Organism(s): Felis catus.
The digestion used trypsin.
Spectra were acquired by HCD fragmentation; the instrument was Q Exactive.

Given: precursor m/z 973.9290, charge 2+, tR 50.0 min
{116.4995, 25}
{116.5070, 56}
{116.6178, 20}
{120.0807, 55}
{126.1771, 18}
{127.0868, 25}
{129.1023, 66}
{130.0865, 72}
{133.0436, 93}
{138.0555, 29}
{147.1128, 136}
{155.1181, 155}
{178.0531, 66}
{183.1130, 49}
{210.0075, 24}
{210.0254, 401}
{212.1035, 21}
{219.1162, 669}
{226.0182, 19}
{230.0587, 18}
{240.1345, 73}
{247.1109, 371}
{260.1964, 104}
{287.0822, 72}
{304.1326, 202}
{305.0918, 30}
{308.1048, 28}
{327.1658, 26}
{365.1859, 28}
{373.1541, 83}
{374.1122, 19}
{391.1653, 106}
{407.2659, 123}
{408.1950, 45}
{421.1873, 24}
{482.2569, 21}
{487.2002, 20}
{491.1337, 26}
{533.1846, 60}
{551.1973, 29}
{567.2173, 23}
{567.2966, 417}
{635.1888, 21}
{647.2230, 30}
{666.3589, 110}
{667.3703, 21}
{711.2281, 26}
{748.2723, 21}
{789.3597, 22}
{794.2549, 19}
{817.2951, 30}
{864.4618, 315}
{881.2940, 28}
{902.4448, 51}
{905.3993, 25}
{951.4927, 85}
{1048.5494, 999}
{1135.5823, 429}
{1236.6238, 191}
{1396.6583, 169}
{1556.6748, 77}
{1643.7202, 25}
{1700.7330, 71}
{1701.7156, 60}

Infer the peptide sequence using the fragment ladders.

The precursor, m/z 973.9290 with charge state 2+, has neutral mass 1945.843 Da.

y series, C-terminal residue first, counted from water plus a proton (19.018):
y1 147.1128: +128.0950 = K
y2 260.1964: +113.0836 = L/I
y3 407.2659: +147.0695 = F
y4 567.2966: +160.0307 = C(+57.02)
y5 666.3589: +99.0623 = V
y7 864.4618: +198.1029 = a gap that may be P + T (this step gives no order)
y8 951.4927: +87.0309 = S
y9 1048.5494: +97.0567 = P
y10 1135.5823: +87.0329 = S
y11 1236.6238: +101.0415 = T
y12 1396.6583: +160.0345 = C(+57.02)
y13 1556.6748: +160.0165 = C(+57.02)
y14 1643.7202: +87.0454 = S
y15 1700.7330: +57.0128 = G
MH+ exceeds the last y ion by 246.12, corresponding to a gap that may be F + V, or M(+15.99) + V (this step gives no order)

b-ion ladder, read starting at the N-terminus, from a single proton (1.007):
b2 247.1109: +246.1036 = a gap that may be M(+15.99) + V (this step gives no order)
b3 304.1326: +57.0217 = G
b4 391.1653: +87.0327 = S
b5 551.1973: +160.0320 = C(+57.02)
b6 711.2281: +160.0308 = C(+57.02)

Result: [246.1036 Da]GSC[Carbamidomethyl]C[Carbamidomethyl]TSPS[198.1029 Da]VC[Carbamidomethyl]FLK, incomplete where a mass is shown. L = Leu or Ile.

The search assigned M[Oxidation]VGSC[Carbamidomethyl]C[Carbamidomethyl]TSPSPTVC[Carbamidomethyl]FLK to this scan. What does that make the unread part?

246.1036 Da is M[Oxidation]V, whose residues add up to 246.104.
198.1029 Da is PT, whose residues add up to 198.100.
The whole peptide comes to 1945.841 Da, against 1945.843 measured.

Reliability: 99%
Ion assignments:
* 120.08 = Imm-F
* 129.10 = y1-H2O
* 130.09 = y1-NH3
* 133.04 = Imm-C(cam)
* 147.11 = y1
* 183.11 = b2-CH4SO
* 219.12 = a2
* 240.13 = b3-CH4SO
* 247.11 = b2
* 260.20 = y2
* 287.08 = internal-GSC[Carbamidomethyl]-H2O
* 304.13 = b3
* 305.09 = internal-GSC[Carbamidomethyl]
* 308.10 = internal-C[Carbamidomethyl]F
* 327.17 = b4-CH4SO
* 373.15 = b4-H2O
* 391.17 = b4
* 407.27 = y3
* 421.19 = internal-C[Carbamidomethyl]FL
* 482.26 = internal-PSPTV
* 487.20 = b5-CH4SO
* 533.18 = b5-H2O
* 551.20 = b5
* 567.30 = y4
* 647.22 = b6-CH4SO
* 666.36 = y5
* 711.23 = b6
* 748.27 = b7-CH4SO
* 794.25 = b7-H2O
* 864.46 = y7
* 881.29 = b8-H2O
* 951.49 = y8
* 1048.55 = y9
* 1135.58 = y10
* 1236.62 = y11
* 1396.66 = y12
* 1556.67 = y13
* 1643.72 = y14
* 1700.73 = y15